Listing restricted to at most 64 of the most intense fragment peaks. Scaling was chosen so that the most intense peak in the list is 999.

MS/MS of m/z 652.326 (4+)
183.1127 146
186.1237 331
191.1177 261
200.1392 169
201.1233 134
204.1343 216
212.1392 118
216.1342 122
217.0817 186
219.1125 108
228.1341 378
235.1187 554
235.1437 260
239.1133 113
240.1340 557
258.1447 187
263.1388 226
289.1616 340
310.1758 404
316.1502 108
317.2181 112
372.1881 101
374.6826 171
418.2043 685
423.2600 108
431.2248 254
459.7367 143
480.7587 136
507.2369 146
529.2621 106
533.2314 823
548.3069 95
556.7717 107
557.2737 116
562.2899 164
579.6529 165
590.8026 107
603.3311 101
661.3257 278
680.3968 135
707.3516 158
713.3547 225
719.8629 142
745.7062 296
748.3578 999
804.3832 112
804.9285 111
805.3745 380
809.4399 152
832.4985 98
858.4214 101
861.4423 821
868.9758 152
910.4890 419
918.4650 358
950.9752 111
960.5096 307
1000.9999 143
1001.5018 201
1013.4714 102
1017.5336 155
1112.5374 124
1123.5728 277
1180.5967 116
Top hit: GSINPHTK(+57.02)FESEVYVLSKDEGGR
Posterior probability: 60%
Competing matches: GSINPHTKFE(+57.02)SEVYVLSKDEGGR (10%); other (30%)
Fragment annotation for the first candidate: 183.11 = internal SI-H2O, 200.14 = internal IN-CO, 201.12 = internal SI, 216.13 = internal SK, 217.08 = internal ES, 228.13 = internal IN, 235.12 = internal PH, 235.14 = internal VY-CO, 239.11 = internal HT, 240.13 = b3-H2O+, 258.14 = b3+, 263.14 = internal VY, 289.16 = y3+, 316.15 = internal SEV, 372.19 = b4+, 374.68 = y7++, 418.20 = y4+, 431.22 = y8++, 480.76 = y9++, 533.23 = y5+, 562.29 = y10++, 661.33 = y6+, 707.35 = b7+, 713.35 = y18+++, 719.86 = y13++, 745.71 = y19+++, 748.36 = y7+, 861.44 = y8+, 960.51 = y9+, 1001.00 = y17++, 1001.50 = y17++ M+1, 1123.57 = y10+

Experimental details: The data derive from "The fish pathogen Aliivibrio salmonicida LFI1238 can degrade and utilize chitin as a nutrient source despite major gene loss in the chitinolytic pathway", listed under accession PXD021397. The specimen is from Aliivibrio salmonicida LFI1238. Sample conditions: strain: LFI1238; medium: minimal medium with 1% beta-chitin as sole carbon source; time: mid-exponential phase. Digestion protease: trypsin. Instrument and fragmentation method: Q Exactive, HCD.